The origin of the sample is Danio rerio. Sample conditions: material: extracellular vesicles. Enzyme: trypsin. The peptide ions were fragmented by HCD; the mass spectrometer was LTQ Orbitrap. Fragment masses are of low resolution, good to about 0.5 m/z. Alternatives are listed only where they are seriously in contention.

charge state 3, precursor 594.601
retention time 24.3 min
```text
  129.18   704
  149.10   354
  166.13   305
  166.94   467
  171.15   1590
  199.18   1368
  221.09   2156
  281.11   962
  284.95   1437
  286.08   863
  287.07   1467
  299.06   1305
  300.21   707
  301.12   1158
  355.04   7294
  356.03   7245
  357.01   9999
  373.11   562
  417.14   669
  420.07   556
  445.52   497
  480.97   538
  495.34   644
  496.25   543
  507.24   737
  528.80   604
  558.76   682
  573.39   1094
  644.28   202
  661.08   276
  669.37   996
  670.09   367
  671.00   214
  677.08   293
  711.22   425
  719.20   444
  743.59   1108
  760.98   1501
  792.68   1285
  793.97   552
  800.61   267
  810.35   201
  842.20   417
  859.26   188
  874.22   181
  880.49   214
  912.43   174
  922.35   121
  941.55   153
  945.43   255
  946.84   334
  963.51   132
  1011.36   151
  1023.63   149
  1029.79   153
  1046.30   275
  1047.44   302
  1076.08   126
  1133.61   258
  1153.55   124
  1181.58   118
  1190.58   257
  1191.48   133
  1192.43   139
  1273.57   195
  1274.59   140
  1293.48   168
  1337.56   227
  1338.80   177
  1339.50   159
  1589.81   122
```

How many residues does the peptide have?
16 residues in total.

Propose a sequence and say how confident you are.
1. VVVM(ox)M(ox)GSTSDVAHC(cam)EK 99%

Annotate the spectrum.
y4 = 573.39; y5 = 644.28; y6 = 743.59; y8 = 945.43; y10 = 1133.61; y11 = 1190.58; y12 = 1337.56; y12 2+ = 669.37; y14 2+ = 792.68; y14 3+ = 528.80; y15 2+ = 842.20; b2 = 199.18; b4 = 445.52; y1-H2O = 129.18; a2 = 171.15; y4 2+ or y7 3+ = 287.07; y11 13C = 1191.48